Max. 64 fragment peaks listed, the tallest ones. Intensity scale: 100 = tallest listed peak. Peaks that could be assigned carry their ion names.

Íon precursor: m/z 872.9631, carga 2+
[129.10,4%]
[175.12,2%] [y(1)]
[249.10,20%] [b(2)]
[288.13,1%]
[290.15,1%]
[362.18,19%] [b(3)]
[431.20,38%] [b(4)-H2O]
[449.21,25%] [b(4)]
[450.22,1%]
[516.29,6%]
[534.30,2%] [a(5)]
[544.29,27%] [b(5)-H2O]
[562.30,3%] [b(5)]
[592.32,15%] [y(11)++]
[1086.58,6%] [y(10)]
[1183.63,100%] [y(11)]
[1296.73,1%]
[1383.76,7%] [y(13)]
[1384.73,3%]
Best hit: [-17.0265]-QHISLPPEALATTEVR
P(correct): 90%
Cleavages seen: 6 of 15; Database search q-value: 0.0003; Protein: Agglutination protein (tolC, Q88EE6); Position in protein: 428-443; Neutral mass: 1743.912 Da; Stretches of unproven order: Q1-H2, P7-V15

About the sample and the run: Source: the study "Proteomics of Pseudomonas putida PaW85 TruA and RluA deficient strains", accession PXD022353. The biological source of the sample is Pseudomonas putida KT2440. Conditions of this sample: strain: PaW85 (KT2440 isogenic); material: whole cells; genotype: truA deletion; medium: M9 glucose + casamino acids; time: mid-log phase. The digesting enzyme was trypsin. Analysis was carried out on LTQ Orbitrap XL.